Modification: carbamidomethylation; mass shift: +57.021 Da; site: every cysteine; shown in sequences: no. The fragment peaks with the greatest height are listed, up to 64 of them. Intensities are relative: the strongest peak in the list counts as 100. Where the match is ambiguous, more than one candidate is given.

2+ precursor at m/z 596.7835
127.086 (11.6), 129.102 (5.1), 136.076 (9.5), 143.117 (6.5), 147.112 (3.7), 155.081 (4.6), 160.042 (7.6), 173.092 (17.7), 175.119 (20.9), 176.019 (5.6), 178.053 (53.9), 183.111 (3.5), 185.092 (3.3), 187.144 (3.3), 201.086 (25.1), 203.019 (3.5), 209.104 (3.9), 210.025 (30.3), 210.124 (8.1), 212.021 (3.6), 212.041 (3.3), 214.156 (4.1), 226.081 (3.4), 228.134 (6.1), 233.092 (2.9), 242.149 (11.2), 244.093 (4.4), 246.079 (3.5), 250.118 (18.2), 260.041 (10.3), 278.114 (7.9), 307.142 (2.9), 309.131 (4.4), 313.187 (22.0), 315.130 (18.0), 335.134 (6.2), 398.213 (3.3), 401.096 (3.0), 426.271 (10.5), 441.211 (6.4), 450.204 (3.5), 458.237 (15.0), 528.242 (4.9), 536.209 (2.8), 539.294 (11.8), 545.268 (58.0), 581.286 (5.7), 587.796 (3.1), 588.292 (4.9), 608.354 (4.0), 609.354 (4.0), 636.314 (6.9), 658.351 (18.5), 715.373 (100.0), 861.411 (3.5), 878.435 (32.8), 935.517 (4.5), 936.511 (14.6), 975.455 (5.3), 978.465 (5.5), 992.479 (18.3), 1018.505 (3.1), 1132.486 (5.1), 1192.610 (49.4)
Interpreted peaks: 136.076 = Imm-Y; 173.092 = a2; 175.119 = y1; 185.092 = int(SP); 201.086 = b2; 226.081 = int(EN-H2O); 244.093 = int(EN); 250.118 = int(NY-CO); 278.114 = int(NY); 315.130 = b3; 335.134 = int(NYG); 441.211 = y4-NH3; 458.237 = y4; 528.242 = y5-NH3; 545.268 = y5; 658.351 = y6; 715.373 = y7; 861.411 = y8-NH3; 878.435 = y8; 975.455 = y9-NH3; 992.479 = y9
Best hit: AENYGISPADR, almost certain
PTMs: none | Error: +0.4 ppm | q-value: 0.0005 | Source protein: Ubiquitin-like modifier-activating enzyme 1 Y (Uba1y, P31254) | Protein positions: 870-880 | Neutral mass: 1191.552 Da | Residues the ladder does not order: A1-E2, P8-D10

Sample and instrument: Biological source: Mus musculus. Sample conditions: strain: EGFP-SSC cell line; material: spermatogonial stem cell lysate; treatment: H3K9me2 peptide bait; time: 48 h differentiation co-culture; extract: biotin-streptavidin peptide pull-down, on-bead digest. enzyme=trypsin. Instrument | Orbitrap Fusion Lumos. Note that fragments of known charge are reported as if singly charged.